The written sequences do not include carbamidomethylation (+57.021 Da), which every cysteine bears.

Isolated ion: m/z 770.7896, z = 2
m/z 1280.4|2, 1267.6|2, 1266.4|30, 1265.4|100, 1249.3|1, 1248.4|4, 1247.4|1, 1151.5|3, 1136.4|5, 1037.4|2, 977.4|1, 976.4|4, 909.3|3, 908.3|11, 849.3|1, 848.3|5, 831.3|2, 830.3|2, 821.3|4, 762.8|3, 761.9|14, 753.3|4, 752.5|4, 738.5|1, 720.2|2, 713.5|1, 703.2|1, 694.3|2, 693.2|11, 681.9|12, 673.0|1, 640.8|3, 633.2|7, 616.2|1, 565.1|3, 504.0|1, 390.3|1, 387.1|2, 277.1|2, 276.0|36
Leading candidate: MEENESQKCEPC, 99%
Molecular formula: C58H93N17O26S3
Mass error: +0.4 ppm
Bond coverage: 10 of 11
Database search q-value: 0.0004
Cleavage: one end was not made by the enzyme
Peak identities: 1265.4 b10, 276.0 y2, 1266.4 b10 iso1, 761.9 p-H2O++, 681.9 b11++, 693.2 y5, 908.3 y7, 633.2 b5, 848.3 b7, 1136.4 b9, 976.4 b8, 1248.4 b10-NH3, 821.3 y6, 640.8 y10++, 1151.5 y9, 909.3 y7 iso1, 565.1 y4, 831.3 b7-NH3, 694.3 y5 iso1, 830.3 b7-H2O, 1037.4 y8, 720.2 b6, 849.3 b7 iso1, 977.4 b8 iso1, 1249.3 b10-NH3 iso1, 703.2 b6-NH3, 1247.4 b10-H2O, 616.2 b5-NH3

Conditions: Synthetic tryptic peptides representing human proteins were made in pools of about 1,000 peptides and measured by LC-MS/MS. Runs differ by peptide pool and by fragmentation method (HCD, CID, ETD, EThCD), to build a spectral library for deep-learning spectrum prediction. Experimental condition: run type: standard; material: synthetic tryptic peptide pool. Spectra were recorded on Orbitrap Fusion ETD using CID fragmentation. The fragment scans are low resolution (about ±0.5 m/z). Source: synthetic peptides.